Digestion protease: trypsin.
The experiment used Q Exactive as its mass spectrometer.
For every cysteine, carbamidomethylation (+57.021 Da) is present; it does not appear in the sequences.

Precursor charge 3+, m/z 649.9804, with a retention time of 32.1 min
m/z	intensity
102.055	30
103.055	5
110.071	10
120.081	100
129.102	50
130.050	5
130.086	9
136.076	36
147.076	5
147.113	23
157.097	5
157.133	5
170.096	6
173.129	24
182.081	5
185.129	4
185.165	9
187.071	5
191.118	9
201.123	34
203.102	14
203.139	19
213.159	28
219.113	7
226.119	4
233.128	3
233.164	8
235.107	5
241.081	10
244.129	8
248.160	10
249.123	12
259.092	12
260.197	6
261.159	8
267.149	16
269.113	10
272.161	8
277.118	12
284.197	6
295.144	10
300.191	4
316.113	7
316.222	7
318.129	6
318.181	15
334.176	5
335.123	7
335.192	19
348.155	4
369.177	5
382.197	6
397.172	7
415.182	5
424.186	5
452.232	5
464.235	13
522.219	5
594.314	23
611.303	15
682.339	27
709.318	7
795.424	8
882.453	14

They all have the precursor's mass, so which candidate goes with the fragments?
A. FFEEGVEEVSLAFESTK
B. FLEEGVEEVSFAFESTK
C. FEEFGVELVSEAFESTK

Candidate A. How many b and y ions match? 11 for A, 7 for B and 8 for C.

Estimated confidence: confident, 99%
What each peak is: 147.113 (y1 +K) | 248.160 (y2 +T) | 335.192 (y3 +S) | 464.235 (y4 +E) | 611.303 (y5 +F) | 682.339 (y6 +A) | 795.424 (y7 +L) | 882.453 (y8 +S) | 295.144 (b2 +FF) | 424.186 (b3 +E) | 709.318 (b6 +EGV) | 129.102 (y1-H2O) | 130.086 (y1-NH3) | 267.149 (a2) | 272.161 (SLA internal) | 300.191 (VSL internal) | 316.113 (EEG internal) | 318.129 (EST internal) | 348.155 (AFE internal) | 415.182 (EEGV internal) | 102.055 (imm(E)) | 120.081 (imm(F))